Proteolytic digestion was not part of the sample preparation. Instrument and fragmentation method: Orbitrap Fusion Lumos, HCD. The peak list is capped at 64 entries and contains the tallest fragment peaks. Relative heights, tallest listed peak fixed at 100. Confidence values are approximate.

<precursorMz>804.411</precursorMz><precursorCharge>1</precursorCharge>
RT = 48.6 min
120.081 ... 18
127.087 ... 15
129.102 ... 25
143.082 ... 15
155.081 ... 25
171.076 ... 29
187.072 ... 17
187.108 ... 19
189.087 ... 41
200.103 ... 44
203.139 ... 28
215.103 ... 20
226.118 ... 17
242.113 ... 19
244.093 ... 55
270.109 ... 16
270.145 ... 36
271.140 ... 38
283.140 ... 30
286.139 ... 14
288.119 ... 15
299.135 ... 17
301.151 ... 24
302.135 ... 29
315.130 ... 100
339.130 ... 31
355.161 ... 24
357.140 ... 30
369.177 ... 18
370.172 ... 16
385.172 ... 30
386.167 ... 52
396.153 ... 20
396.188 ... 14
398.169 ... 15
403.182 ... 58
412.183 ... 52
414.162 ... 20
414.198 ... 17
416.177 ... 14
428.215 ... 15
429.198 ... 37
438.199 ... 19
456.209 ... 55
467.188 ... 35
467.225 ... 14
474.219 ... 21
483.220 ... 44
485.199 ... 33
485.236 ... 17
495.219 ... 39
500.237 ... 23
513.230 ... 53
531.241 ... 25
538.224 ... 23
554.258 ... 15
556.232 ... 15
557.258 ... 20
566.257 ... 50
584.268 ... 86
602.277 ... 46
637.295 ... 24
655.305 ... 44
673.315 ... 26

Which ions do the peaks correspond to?
189.087: b2+, 200.103: int. AGA, 203.139: y2+, 244.093: int. DAG, 271.140: int. AGAA, 286.139: int. VDA, 302.135: int. SVD, 315.130: int. DAGA, 385.172: b4-H2O+, 403.182: b4+, 456.209: b5-H2O+, 474.219: b5+, 513.230: b6-H2O+, 531.241: b6+, 584.268: b7-H2O+, 602.277: b7+, 655.305: b8-H2O+, 673.315: b8+

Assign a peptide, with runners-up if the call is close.
1. TSVDAGAAL [0.99]

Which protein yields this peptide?
Macrophage-expressed gene 1 protein (MPEG1, Q2M385), residues 207 to 215.

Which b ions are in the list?
b2, b4, b5, b6, b7 and b8.

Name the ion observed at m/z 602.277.
It is b7+ at m/z 602.277: the first 7 residues (TSVDAGA), charge 1+.

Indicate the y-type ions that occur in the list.
y2.